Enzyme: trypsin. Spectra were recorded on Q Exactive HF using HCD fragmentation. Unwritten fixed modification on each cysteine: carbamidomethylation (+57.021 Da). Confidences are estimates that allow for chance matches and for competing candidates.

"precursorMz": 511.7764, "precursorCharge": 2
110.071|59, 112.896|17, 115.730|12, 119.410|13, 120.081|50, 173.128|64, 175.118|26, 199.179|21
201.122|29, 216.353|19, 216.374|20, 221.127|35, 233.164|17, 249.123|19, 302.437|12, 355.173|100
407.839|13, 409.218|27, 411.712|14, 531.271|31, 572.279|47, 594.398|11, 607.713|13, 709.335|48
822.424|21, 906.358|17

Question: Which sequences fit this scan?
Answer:
1. SLLHYFSR (0.98)

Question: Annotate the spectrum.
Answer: immonium H at 110.071; immonium F at 120.081; a2 at 173.128; y1 at 175.118; b2 at 201.122; y5(2+) at 355.173; y3 at 409.218; y6(2+) at 411.712; y4 at 572.279; y5 at 709.335; y6 at 822.424

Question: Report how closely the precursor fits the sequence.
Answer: We calculate m/z 511.7745, so the error is +3.6 ppm.